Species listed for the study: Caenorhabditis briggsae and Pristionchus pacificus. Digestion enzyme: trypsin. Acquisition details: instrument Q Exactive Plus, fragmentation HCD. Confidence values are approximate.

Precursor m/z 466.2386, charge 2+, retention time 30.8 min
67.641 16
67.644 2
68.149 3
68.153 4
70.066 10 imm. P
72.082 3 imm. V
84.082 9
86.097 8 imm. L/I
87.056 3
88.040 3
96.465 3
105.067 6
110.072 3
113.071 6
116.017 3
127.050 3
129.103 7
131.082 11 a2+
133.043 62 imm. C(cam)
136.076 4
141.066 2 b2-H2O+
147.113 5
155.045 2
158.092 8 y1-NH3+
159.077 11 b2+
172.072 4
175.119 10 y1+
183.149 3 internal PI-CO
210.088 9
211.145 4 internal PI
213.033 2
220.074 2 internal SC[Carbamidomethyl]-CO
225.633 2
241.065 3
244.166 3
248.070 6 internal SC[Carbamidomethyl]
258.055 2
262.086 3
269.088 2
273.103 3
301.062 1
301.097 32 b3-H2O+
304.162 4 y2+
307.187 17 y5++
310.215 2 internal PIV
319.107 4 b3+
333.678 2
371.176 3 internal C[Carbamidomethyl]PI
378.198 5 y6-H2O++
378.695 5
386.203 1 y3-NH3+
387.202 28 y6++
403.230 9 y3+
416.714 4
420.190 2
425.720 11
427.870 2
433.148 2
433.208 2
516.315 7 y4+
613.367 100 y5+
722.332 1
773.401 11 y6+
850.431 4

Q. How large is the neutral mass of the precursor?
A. With 1.00728 as the proton mass, (m/z − 1.00728) × 2 = 930.463 Da.

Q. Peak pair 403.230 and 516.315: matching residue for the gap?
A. The gap equals 113.085 and corresponds to leucine or isoleucine (L/I), which has a residue mass of 113.084.

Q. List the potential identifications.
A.
1. ASC[Carbamidomethyl]PIVER | secure